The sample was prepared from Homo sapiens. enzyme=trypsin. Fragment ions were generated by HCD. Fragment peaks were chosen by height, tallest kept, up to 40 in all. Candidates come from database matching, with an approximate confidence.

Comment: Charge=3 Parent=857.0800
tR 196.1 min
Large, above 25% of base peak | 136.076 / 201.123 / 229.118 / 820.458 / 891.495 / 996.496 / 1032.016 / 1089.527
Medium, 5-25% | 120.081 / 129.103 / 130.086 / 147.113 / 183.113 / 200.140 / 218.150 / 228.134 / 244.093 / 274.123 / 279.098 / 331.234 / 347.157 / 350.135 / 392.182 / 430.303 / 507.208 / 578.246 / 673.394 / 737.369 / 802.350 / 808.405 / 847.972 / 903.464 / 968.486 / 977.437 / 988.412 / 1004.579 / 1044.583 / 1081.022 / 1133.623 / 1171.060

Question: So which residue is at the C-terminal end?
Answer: K = lysine.

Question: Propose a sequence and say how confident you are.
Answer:
1. DLYDAGEGRWGTDELAFNEVLAK | 0.99

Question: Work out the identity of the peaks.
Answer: 201.12 a2, 136.08 immonium Y, 229.12 b2, 996.50 y18++, 1089.53 y20++, 891.50 y8, 1032.02 y19++, 820.46 y7, 1171.06 y21++, 903.46 y16++, 331.23 y3, 147.11 y1, 218.15 y2, 279.10 internal YD, 673.39 y6, 507.21 b4, 392.18 b3, 129.10 y1-H2O, 120.08 immonium F, 244.09 internal NE, 430.30 y4, 578.25 b5, 200.14 y2-H2O, 1004.58 y9, 130.09 y1-NH3, 350.14 internal YDA, 1081.02 y20-NH3++, 977.44 b9, 1133.62 y10